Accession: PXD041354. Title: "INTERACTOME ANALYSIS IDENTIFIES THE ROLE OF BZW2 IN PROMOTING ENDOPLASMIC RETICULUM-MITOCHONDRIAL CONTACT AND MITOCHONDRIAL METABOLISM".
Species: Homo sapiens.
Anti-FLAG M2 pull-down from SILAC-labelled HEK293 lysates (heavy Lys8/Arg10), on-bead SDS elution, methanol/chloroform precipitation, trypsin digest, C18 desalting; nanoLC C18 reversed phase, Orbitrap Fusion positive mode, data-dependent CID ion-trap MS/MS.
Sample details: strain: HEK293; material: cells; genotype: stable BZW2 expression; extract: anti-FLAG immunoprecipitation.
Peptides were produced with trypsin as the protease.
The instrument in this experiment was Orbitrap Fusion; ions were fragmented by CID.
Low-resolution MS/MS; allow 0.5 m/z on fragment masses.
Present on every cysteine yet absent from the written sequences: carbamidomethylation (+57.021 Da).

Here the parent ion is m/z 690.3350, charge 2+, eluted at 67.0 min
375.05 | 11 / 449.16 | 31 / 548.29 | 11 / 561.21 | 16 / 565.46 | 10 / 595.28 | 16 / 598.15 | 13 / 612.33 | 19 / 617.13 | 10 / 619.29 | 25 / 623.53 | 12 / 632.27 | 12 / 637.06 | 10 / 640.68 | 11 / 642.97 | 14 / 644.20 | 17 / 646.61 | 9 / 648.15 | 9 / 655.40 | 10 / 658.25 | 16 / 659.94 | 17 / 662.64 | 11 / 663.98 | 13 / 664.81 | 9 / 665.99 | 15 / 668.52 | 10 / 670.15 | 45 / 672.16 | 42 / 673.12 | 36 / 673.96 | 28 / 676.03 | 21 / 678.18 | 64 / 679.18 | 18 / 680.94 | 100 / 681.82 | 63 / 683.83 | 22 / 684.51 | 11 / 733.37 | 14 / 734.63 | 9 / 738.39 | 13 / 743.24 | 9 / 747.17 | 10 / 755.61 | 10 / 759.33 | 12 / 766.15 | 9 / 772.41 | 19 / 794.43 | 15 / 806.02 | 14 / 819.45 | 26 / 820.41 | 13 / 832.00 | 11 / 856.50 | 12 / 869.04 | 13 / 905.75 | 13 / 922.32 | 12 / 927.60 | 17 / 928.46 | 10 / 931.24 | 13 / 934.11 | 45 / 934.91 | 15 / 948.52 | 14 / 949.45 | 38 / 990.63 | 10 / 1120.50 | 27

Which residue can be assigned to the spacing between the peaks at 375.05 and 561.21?
Subtraction gives 186.16, which matches the residue mass of tryptophan (W) (186.08).

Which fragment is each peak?
449.16 [y3]; 548.29 [y4]; 619.29 [y5]; 819.45 [y7]; 1120.50 [y9]; 375.05 [b3]; 561.21 [b4]; 648.15 [b5]; 743.24 [b6-H2O]; 680.94 [parent-H2O++]; 820.41 [y7 M+1]

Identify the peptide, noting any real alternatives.
CVDWSIAVYTR(+10.01)
Confidence in the match: 99%

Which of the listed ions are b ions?
b3, b4 and b5.

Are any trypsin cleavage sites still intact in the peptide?
It has none.

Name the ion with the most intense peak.
It is parent-H2O++ at m/z 680.94: the whole peptide after loss of water.

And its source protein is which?
Staphylococcal nuclease domain-containing protein 1 (SND1, Q7KZF4), residues 296 to 306.